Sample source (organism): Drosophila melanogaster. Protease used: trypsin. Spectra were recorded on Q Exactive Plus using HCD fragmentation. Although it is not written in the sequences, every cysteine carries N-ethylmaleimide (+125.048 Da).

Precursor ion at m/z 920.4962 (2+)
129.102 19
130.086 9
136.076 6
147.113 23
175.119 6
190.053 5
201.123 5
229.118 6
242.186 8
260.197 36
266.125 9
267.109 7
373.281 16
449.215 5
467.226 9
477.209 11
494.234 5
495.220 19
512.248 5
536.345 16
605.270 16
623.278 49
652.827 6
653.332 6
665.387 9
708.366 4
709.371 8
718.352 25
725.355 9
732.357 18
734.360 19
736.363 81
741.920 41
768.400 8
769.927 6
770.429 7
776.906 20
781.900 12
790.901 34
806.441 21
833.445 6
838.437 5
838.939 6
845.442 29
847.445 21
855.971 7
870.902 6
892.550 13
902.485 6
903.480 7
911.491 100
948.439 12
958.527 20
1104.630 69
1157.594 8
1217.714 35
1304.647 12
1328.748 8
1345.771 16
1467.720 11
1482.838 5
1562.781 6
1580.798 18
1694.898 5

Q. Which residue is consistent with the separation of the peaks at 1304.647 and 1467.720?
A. The two peaks differ by 163.073; this matches tyrosine (Y), residue mass 163.063.

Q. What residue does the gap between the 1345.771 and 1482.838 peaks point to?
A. Difference 137.067, in line with histidine (H) (residue mass 137.059).

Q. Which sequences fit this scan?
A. EVEHQLPDKVEYIIK
Est. probability: 99%

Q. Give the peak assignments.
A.
- 129.102: y1-H2O
- 130.086: y1-NH3
- 136.076: immonium Y
- 147.113: y1
- 201.123: a2
- 229.118: b2
- 242.186: y2-H2O
- 260.197: y2
- 266.125: internal HQ
- 267.109: internal EH
- 373.281: y3
- 467.226: a4
- 477.209: b4-H2O
- 494.234: internal VEHQ
- 495.220: b4
- 536.345: y4
- 605.270: b5-H2O
- 623.278: b5
- 652.827: b11^2+
- 653.332: b11^2+ isotope
- 665.387: y5
- 708.366: a6
- 718.352: b6-H2O
- 725.355: b12-H2O^2+
- 732.357: internal PDKVEY
- 734.360: b12^2+
- 736.363: b6
- 741.920: y12^2+
- 781.900: b13-H2O^2+
- 790.901: b13^2+
- 806.441: y13^2+
- 838.437: b14-H2O^2+
- 838.939: b14-NH3^2+
- 847.445: b14^2+
- 855.971: y14^2+
- 892.550: y7
- 911.491: precursor-H2O^2+
- 948.439: b8
- 1104.630: y9
- 1157.594: b10-H2O
- 1217.714: y10
- 1304.647: b11
- 1328.748: y11-NH3
- 1345.771: y11
- 1467.720: b12
- 1482.838: y12
- 1562.781: b13-H2O
- 1580.798: b13

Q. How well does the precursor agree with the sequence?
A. The m/z calculates to 920.4962, so the error is 0.0 ppm.

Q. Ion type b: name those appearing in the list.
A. b2, b4, b5, b6, b8, b11, b12, b13 and b14.

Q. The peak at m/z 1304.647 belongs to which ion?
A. The peak at m/z 1304.647 belongs to b11, i.e. the first 11 residues (EVEHQLPDKVE), charge 1+.